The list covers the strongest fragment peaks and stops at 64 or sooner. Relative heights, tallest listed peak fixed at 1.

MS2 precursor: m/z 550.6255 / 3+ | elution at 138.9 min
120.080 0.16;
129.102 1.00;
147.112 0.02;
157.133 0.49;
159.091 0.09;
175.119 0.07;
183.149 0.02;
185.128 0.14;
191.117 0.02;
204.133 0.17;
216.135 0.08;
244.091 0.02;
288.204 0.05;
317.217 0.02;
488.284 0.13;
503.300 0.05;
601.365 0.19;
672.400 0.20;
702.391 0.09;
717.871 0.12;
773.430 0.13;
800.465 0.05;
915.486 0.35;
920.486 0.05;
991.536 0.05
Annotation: Imm-F 120.08, y1-H2O 129.10, y1 147.11, Imm-W 159.09, y2 204.13, b2 216.14, y3 317.22, y4 503.30, y6 702.39, y13²⁺ 717.87, y7 773.43, y9 991.54
Putative IDs: {"SKEDAKAFAAQWLGK": 0.99}
Molecular formula: C75H116N20O22 | Calculated monoisotopic mass: 1648.8573 Da | Precursor mass error: -1.6 ppm | Explained intensity: 53% | Cleavages seen: 8 of 14 | Observed mass: 1648.855 Da | Residues the ladder does not order: S1-K2, E3-K6, A7-F8, A10-Q11
Probable second peptide in the scan: AIDQALAELR (2+, m/z 550.31): y1 175.12, b2 185.13, y2 288.20, y4 488.28, y5 601.37, y6 672.40, y7 800.47, y8 915.49

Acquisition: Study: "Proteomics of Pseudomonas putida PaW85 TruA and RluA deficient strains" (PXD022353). Biological source: Pseudomonas putida KT2440. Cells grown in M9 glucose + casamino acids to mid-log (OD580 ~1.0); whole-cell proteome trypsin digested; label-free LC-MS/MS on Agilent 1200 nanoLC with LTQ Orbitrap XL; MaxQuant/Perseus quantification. Conditions of this sample: strain: PaW85 (KT2440 isogenic); material: whole cells; genotype: rluA deletion; medium: M9 glucose + casamino acids; time: mid-log phase. The digest was prepared with trypsin. Measurements were performed with LTQ Orbitrap XL as the instrument.